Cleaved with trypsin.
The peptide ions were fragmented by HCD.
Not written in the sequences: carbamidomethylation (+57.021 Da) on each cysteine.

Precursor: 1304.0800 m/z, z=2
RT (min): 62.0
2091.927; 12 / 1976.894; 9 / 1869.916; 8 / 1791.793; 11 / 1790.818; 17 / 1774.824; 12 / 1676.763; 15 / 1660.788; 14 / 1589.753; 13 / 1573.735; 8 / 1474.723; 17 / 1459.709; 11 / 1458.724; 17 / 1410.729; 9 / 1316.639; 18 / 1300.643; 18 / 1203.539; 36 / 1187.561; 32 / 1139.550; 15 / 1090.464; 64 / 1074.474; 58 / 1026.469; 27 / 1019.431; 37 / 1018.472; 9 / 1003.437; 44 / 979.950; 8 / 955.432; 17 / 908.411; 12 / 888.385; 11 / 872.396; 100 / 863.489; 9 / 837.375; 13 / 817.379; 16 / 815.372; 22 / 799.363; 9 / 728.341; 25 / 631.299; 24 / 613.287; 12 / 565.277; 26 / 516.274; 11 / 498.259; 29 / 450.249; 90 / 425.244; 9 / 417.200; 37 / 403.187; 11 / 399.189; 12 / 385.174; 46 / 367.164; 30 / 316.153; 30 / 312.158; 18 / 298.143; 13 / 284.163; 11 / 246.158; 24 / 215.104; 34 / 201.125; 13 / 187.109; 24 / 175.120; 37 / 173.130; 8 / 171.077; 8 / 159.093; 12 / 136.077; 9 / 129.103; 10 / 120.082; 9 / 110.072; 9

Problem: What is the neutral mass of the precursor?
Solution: 2606.145 Da, where the mass equals 2 times (m/z − 1.00728).

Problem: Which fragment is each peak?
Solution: 120.082 -> imm(F), 136.077 -> imm(Y), 159.093 -> imm(W), 173.130 -> internal-VT-28, 175.120 -> y1, 187.109 -> a2, 201.125 -> internal-VT, 215.104 -> b2, 246.158 -> y2, 298.143 -> b3-18, 316.153 -> b3, 385.174 -> b4-18, 403.187 -> b4, 417.200 -> internal-TSLD, 450.249 -> y4, 498.259 -> b5-18, 516.274 -> b5, 565.277 -> y5, 613.287 -> b6-18, 631.299 -> b6, 728.341 -> y6, 799.363 -> b7-18, 815.372 -> y7, 817.379 -> b7, 872.396 -> y8, 955.432 -> y9-64, 979.950 -> y18-18^2+, 1019.431 -> y9, 1026.469 -> y10-64, 1090.464 -> y10, 1139.550 -> y11-64, 1316.639 -> y12, 1474.723 -> y14, 1676.763 -> y16, 1774.824 -> b17-18, 1790.818 -> y17, 1976.894 -> y18, 2091.927 -> y19

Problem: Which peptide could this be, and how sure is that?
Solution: DVTSLDWNSDGTLLAM[Oxidation]GSYDGFAR
P(correct): 90%
Also possible: none in contention

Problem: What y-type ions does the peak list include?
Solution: y1, y2, y4, y5, y6, y7, y8, y9, y10, y12, y14, y16, y17, y18 and y19.

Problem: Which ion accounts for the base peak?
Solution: Identity of m/z 872.396: y8 - the last 8 residues (GSYDGFAR), charge 1+.

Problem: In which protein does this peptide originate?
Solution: F-box-like/WD repeat-containing protein TBL1Y (TBL1Y, Q9BQ87), residues 237 to 260.

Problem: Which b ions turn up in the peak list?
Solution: b2, b3, b4, b5, b6 and b7.